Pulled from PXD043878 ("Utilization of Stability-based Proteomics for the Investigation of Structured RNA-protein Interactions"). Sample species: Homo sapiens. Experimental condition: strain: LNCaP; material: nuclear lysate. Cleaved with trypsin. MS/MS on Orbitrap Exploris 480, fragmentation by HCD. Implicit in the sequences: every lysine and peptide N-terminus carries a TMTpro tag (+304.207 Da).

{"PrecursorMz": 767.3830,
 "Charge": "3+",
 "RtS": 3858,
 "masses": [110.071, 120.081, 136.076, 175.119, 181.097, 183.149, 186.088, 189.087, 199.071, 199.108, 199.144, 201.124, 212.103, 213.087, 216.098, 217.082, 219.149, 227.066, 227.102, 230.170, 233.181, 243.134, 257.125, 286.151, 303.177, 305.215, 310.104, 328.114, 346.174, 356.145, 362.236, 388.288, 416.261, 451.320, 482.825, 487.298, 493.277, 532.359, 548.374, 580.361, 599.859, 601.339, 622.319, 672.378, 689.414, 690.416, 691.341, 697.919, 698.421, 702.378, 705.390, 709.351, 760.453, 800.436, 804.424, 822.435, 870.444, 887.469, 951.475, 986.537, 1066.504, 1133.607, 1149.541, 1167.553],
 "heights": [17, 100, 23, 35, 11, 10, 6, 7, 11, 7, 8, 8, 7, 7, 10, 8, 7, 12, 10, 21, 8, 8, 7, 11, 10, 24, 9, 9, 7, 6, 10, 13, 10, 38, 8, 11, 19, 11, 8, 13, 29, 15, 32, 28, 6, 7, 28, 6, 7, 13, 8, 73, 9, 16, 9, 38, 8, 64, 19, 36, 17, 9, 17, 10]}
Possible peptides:
* GMESLEDTFVSQANALQR, 99%
PTMs: only the fixed ones
Precursor mass error: -7.3 ppm
Intensity explained: 67%
Cleavages seen: 17 of 17
Precursor neutral mass: 2299.127 Da
Residues the ladder does not order: none
Assignments:
immonium F	120.08
b4	709.35
y8	887.47
b5	822.44
y9	986.54
y1	175.12
b3	622.32
y6	672.38
b4-H2O	691.34
tag ion	305.22
b6	951.48
b2	493.28
b7	1066.50
b8-H2O	1149.54
y7	800.44
y5	601.34
ES-H2O internal	199.07
y2-NH3	286.15
y4	487.30
SQ internal	216.10
b8	1167.55
b1	362.24
y2	303.18
y3	416.26
b5-H2O	804.42
y10	1133.61
LE internal	243.13
ES internal	217.08
y8-NH3	870.44
SL internal	201.12
ES-CO internal	189.09
ANA internal	257.13
AN internal	186.09